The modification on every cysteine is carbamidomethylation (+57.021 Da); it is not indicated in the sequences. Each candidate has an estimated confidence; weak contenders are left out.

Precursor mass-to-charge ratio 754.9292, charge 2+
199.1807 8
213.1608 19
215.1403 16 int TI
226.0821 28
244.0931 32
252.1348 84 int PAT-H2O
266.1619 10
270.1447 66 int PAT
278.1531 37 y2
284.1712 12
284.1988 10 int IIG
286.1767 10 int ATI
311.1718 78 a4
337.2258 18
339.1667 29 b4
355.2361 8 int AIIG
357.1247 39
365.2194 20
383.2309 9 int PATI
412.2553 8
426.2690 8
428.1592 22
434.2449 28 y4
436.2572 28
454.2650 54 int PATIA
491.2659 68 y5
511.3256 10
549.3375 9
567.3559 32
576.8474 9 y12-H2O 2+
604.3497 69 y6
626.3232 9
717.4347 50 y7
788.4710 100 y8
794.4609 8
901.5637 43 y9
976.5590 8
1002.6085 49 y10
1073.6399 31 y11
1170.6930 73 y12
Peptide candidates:
1) [Gln->pyro-Glu]-QGAVPATIAIIGGVMK (confidence 99%)
Modified residues: cyclisation to pyroglutamate on the N-terminus | Theoretical neutral mass: 1507.8432 Da | Precursor error: +0.4 ppm | Explained intensity: 74% | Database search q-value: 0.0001 | Observed mass: 1507.844 Da | Residues whose order the peaks leave open: Q1-V4, G13-V14, M15-K16

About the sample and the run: Recorded for this sample: organism: Escherichia coli prey with Bdellovibrio bacteriovorus predator; strain: B. bacteriovorus HD100 Δbd0875 on E. coli S17-1; material: empty bdelloplasts enriched by Percoll gradient; genotype: predator deletion of bd0875 (MIDAS adhesin). The proteins were cleaved with trypsin. Instrument: Q Exactive, HCD.